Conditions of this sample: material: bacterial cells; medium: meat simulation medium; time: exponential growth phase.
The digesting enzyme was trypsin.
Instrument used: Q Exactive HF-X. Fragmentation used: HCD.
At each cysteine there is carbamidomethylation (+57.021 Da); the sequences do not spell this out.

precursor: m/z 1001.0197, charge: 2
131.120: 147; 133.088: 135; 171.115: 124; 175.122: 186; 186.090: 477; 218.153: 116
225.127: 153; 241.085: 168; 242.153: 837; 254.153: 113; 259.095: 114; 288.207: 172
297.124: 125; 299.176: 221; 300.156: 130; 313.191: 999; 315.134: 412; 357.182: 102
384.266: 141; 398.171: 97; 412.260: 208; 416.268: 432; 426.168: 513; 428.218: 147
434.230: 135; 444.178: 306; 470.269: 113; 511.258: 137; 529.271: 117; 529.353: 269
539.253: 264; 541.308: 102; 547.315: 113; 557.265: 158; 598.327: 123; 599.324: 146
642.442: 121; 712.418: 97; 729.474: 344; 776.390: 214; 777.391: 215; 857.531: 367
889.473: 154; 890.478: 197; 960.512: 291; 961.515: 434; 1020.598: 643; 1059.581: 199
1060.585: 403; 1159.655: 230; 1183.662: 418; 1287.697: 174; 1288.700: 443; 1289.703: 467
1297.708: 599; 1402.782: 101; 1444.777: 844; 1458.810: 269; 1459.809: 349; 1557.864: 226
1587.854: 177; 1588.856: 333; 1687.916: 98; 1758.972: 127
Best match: EEGQIFNYYQSLIQLR [99%]
Modifications: none; Error: +12.2 ppm; Matched intensity: 43%; Bond coverage: 13 of 15; Taxon: Carnobacterium divergens; Stretches of unproven order: G3-Q4
Peaks accounted for:
- 175.12: y1
- 241.09: b2-H2O
- 259.10: b2
- 288.21: y2
- 297.12: EGQ-H2O internal
- 299.18: GQI internal
- 315.13: EGQ internal
- 416.27: y3
- 426.17: b4-H2O
- 428.22: EGQI internal
- 444.18: b4
- 529.27: a5
- 529.35: y4
- 539.25: b5-H2O
- 557.27: b5
- 642.44: y5
- 729.47: y6
- 857.53: y7
- 1020.60: y8
- 1183.66: y9
- 1297.71: y10
- 1444.78: y11
- 1557.86: y12
Likely interfering peptide: IQAVEGIEVVAINDLTDAK/2 at m/z 999.55, with y2 218.15, b2 242.15, b3 313.19, b4 412.26, y4 434.23, b5 541.31, y5 547.32, b6 598.33, y7 776.39, y8 889.47, y9 960.51, y10 1059.58, y12 1287.70